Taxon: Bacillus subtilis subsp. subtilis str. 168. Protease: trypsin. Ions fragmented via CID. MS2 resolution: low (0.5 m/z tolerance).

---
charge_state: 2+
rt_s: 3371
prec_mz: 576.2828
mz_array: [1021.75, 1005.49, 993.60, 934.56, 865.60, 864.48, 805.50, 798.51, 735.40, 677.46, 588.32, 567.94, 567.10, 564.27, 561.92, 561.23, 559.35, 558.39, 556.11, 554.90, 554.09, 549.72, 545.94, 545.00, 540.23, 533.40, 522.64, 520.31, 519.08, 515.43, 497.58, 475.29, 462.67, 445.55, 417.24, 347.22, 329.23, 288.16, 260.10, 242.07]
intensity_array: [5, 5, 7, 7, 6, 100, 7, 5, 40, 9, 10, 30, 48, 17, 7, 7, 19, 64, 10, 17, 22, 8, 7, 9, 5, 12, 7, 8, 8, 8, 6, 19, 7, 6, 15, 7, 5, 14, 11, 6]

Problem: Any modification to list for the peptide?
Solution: Yes, report carbamidomethylation on the N-terminus.

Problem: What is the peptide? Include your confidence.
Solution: (cam)-TEEFLQEAK [85%]

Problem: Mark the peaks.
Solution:
m/z 864.48: y7
m/z 567.10: precursor-H2O^2
m/z 735.40: y6
m/z 475.29: y4
m/z 564.27: b4
m/z 417.24: b3
m/z 288.16: b2
m/z 260.10: a2
m/z 588.32: y5
m/z 677.46: b5
m/z 805.50: b6
m/z 347.22: y3
m/z 993.60: y8
m/z 934.56: b7
m/z 865.60: y7+i
m/z 1005.49: b8
m/z 329.23: y3-H2O

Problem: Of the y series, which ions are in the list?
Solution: y3, y4, y5, y6, y7 and y8.